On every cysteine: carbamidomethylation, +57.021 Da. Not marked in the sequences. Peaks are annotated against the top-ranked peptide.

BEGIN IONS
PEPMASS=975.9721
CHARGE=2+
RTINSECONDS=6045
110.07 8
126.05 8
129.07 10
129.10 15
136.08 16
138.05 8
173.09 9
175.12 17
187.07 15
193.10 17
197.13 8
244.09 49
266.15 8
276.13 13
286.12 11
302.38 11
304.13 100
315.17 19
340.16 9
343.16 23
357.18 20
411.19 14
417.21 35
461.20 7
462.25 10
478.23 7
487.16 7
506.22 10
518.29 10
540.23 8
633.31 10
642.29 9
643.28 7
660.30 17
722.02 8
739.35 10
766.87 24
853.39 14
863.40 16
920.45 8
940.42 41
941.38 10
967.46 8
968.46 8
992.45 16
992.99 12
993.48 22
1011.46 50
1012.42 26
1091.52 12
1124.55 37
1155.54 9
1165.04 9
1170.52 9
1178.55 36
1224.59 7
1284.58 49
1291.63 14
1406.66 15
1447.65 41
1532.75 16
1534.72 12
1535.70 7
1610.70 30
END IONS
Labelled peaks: 518.29 -> y4, 633.31 -> y5 +D, 863.40 -> y7 +TE, 992.45 -> y8 +E, 1091.52 -> y9 +V, 1178.55 -> y10 +S, 1291.63 -> y11 +I, 1406.66 -> y12 +D, 1534.72 -> y13 +Q, 304.13 -> b2 +[Formyl]-FQ, 417.21 -> b3 +I, 660.30 -> b5 +QD, 129.10 -> y1-H2O, 286.12 -> b2-H2O, 642.29 -> b5-H2O, 276.13 -> a2, 967.46 -> precursor-NH3²⁺, 357.18 -> IQD internal, 643.28 -> b5-H2O 13C, 1535.70 -> y13 13C
Candidate: [Formyl]-FQIQDISVETEDNKEK
Certainty: 0.65
Next best: n/a

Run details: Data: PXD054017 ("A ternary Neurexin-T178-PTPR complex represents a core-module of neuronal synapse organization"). Species in the dataset: Mus musculus and Rattus norvegicus. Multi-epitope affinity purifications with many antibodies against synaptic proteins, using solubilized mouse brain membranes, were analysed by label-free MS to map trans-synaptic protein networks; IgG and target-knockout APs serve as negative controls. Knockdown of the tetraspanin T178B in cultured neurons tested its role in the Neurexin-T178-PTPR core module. The sample: material: brain membrane fraction; treatment: none (input membranes); method: Q Exactive HF-X, HCD top25. Digest: trypsin. Fragmentation was done with HCD.